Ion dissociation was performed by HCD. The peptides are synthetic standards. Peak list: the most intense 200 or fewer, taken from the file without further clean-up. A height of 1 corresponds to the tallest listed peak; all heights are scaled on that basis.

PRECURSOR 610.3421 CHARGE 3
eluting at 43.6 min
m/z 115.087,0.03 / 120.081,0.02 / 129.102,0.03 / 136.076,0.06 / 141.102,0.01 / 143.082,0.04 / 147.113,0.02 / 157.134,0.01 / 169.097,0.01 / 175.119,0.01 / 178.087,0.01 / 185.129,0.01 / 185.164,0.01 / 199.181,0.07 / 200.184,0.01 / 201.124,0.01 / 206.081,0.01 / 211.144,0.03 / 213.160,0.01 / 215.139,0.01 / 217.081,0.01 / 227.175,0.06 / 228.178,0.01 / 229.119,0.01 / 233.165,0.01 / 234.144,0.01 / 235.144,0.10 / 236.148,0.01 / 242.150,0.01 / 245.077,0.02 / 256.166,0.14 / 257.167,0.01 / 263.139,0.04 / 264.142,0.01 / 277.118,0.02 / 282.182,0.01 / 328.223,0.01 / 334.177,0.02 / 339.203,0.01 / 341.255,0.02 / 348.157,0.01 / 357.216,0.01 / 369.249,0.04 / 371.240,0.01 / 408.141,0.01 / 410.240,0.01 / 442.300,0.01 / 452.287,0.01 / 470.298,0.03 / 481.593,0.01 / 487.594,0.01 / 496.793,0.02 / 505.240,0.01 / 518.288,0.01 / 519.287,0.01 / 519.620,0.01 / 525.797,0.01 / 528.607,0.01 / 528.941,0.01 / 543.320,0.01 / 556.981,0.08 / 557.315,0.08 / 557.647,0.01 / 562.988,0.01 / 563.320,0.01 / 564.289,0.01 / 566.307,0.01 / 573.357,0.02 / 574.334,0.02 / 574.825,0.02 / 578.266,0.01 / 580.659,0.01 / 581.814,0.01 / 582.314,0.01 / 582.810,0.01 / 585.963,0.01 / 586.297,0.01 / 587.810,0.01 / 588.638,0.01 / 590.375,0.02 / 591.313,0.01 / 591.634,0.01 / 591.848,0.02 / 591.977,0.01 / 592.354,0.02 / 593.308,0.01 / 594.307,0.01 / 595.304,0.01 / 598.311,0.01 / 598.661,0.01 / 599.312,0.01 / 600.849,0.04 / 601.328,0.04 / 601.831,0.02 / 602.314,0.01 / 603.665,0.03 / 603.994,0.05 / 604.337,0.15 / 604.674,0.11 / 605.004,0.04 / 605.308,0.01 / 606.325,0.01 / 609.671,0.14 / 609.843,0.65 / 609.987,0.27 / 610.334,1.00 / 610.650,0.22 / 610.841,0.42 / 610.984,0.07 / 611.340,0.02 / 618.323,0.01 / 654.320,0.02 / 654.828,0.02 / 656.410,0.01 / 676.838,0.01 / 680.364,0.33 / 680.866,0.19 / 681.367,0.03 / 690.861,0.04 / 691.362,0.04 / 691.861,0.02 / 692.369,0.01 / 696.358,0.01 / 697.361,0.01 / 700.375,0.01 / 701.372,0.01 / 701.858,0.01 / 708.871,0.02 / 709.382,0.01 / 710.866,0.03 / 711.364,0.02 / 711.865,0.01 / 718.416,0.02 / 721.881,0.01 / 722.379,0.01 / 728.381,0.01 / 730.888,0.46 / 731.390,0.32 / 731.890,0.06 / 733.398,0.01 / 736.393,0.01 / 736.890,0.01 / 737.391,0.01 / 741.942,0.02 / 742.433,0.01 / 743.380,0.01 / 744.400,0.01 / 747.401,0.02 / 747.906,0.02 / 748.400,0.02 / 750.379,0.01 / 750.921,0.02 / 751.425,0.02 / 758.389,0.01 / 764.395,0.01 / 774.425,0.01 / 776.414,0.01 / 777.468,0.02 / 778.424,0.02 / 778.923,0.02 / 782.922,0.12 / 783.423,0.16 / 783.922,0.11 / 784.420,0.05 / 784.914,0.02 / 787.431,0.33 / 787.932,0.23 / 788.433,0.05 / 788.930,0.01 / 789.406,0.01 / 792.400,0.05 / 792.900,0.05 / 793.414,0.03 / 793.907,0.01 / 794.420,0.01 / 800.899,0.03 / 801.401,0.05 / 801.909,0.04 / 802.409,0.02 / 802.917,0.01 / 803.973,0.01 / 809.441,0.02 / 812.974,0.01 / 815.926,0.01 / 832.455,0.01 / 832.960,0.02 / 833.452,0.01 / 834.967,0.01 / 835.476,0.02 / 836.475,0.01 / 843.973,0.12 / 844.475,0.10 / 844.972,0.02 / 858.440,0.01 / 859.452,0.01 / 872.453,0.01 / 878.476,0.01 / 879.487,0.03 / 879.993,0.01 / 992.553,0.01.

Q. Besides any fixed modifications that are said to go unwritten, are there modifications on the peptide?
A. No modification to report.

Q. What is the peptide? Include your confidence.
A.
* AALLTPMRAWTTQLQK (prob. 0.99)

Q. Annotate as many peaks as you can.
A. 115.087 (a_2), 129.102 (y_1-H2O), 143.082 (b_2), 147.113 (y_1), 157.134 (internal-AL-CO), 185.129 (internal-AL), 199.181 (internal-LL-CO), 200.184 (internal-LL-CO isotope), 215.139 (internal-LT), 227.175 (internal-LL), 228.178 (internal-LL isotope), 242.150 (internal-QL), 256.166 (b_3), 257.167 (b_3 isotope), 328.223 (internal-LLT), 341.255 (a_4), 369.249 (b_4), 442.300 (a_5), 452.287 (b_5-H2O), 470.298 (b_5), 562.988 (y_14+++), 563.320 (y_14+++ isotope), 604.337 (p-H2O+++), 604.674 (p-H2O+++ isotope), 605.004 (p-H2O+++ 2nd isotope), 680.364 (y_11++), 680.866 (y_11++ isotope), 681.367 (y_11++ 2nd isotope), 718.416 (y_6), 721.881 (y_12-H2O++), 722.379 (y_12-NH3++), 730.888 (y_12++), 731.390 (y_12++ isotope), 731.890 (y_12++ 2nd isotope), 778.424 (y_13-H2O++), 778.923 (y_13-H2O++ isotope), 787.431 (y_13++), 787.932 (y_13++ isotope), 788.433 (y_13++ 2nd isotope), 788.930 (y_13++ 3rd isotope), 834.967 (y_14-H2O++), 843.973 (y_14++), 844.475 (y_14++ isotope), 844.972 (y_14++ 2nd isotope), 879.487 (y_15++), 879.993 (y_15++ isotope)